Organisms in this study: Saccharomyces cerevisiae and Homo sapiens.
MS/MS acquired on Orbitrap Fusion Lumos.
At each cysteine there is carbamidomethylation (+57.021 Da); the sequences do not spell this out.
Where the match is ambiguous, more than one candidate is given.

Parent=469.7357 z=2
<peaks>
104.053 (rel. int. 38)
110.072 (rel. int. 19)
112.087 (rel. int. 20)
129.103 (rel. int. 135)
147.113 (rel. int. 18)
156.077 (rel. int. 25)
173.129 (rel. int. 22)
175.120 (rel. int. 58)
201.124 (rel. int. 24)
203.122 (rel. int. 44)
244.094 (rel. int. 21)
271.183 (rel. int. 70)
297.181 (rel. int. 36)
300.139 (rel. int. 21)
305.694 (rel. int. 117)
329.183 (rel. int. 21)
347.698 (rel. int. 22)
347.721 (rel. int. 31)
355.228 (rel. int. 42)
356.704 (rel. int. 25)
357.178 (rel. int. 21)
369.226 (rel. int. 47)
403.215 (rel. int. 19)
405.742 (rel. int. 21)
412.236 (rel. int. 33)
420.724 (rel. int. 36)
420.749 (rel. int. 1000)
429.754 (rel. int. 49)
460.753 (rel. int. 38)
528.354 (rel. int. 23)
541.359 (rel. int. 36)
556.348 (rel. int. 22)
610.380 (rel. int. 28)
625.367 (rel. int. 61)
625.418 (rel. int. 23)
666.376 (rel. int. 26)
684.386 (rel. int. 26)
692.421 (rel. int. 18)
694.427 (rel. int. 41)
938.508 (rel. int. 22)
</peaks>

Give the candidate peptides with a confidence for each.
MVS(+79.97)PLRR (99%)

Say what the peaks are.
420.749 (precursor-H3PO4 2+), 305.694 (y5-H3PO4 2+), 271.183 (y4 2+), 175.120 (y1), 203.122 (a2), 355.228 (y6-H3PO4 2+), 104.053 (immonium M), 541.359 (y4), 610.380 (y5-H3PO4), 666.376 (b6-H3PO4), 300.139 (b3-H3PO4), 112.087 (immonium R-NH3)

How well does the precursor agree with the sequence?
The error is 0.0 ppm, given a calculated m/z of 469.7357.